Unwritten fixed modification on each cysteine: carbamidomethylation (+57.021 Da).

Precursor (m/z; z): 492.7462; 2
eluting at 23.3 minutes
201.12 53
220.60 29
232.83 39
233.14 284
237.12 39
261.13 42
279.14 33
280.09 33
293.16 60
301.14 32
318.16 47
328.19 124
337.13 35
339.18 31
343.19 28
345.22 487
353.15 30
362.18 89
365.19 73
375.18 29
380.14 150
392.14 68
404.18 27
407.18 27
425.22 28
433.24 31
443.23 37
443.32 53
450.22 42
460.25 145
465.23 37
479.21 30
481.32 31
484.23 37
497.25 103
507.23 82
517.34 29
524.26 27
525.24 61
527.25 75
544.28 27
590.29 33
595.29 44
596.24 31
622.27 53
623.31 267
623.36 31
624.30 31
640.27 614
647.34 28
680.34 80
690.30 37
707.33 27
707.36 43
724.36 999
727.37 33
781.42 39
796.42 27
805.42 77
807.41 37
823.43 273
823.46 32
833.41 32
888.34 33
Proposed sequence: IM(+15.99)TYDLGR
ID confidence: 0.65
Not ruled out: M(+15.99)LTYPSTR 0.10
Measured neutral mass: 983.478 Da
Fragment ions (best match): 724.36 [y(6)], 640.27 [b(5)], 345.22 [y(3)], 623.31 [y(5)], 460.25 [y(4)], 328.19 [y(3)-NH3], 497.25 [a(4)], 362.18 [b(3)], 507.23 [b(4)-H2O], 525.24 [b(4)], 622.27 [b(5)-H2O], 261.13 [b(2)], 484.23 [p-NH3^2], 443.23 [y(4)-NH3], 707.33 [y(6)-NH3]

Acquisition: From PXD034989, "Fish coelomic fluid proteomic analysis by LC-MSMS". Digestion enzyme: trypsin. The data come from timsTOF Pro.